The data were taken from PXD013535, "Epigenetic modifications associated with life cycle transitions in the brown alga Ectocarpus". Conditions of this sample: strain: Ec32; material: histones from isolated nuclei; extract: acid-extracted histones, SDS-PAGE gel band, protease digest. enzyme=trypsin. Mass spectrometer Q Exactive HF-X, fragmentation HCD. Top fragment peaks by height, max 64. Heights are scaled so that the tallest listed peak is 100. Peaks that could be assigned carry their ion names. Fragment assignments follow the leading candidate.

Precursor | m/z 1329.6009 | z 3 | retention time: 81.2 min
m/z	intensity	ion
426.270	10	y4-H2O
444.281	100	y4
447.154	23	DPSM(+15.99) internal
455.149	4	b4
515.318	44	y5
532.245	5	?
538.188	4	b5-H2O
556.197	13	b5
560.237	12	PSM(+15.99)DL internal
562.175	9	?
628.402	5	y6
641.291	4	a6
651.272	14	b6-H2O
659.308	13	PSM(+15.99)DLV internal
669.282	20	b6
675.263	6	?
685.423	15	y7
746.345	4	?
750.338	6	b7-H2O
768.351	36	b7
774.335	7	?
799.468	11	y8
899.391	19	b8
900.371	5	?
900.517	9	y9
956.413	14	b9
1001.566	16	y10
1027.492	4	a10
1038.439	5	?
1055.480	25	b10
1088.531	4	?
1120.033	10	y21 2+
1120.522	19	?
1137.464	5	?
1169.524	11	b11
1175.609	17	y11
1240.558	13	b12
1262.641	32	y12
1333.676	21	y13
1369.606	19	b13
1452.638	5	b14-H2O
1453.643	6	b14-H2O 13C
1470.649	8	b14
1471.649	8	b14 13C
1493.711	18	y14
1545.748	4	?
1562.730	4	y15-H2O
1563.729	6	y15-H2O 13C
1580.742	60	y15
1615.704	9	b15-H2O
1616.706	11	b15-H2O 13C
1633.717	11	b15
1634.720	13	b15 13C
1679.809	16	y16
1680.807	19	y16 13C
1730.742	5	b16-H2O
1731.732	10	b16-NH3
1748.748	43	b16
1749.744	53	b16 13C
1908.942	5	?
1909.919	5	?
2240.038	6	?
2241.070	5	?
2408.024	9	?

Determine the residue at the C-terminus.
K, that is, lysine.

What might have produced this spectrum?
DDSHTIVMGVNAETYDPSM(+15.99)DLVSC(+57.02)ASC(+71.04)TTNGLAPTVK, fairly confident or DDSHTIVMGVNAETYDP(+15.99)SMDLVSC(+57.02)ASC(+71.04)TTNGLAPTVK, doubtful
Same sequence; the site is what is uncertain.